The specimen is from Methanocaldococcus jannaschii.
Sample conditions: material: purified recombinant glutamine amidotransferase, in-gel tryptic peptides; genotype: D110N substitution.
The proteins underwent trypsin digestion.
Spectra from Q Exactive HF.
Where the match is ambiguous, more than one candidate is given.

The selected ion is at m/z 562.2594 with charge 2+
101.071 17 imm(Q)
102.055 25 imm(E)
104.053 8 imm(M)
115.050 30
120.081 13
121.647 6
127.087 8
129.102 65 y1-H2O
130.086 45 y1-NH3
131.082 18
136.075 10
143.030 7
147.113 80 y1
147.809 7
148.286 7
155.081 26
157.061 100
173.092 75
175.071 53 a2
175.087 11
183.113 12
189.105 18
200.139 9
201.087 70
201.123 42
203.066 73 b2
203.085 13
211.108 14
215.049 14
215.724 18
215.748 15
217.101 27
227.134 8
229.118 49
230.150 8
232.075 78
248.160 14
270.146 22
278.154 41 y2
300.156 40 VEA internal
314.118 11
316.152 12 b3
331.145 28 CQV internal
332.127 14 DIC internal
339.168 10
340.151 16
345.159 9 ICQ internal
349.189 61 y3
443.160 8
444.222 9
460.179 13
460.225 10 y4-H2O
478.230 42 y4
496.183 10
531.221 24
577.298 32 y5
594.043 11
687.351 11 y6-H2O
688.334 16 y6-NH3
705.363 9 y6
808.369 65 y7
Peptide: SDICQVEAMK
Reliability: 0.99
Chemical formula: C45H78N12O17S2
Matched intensity: 47%
Backbone bonds with an ion: 8 of 9
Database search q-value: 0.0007
Species: Methanocaldococcus jannaschii
Neutral mass: 1122.504 Da
Specificity: one end was not made by the enzyme
Residues whose order the peaks leave open: S1-D2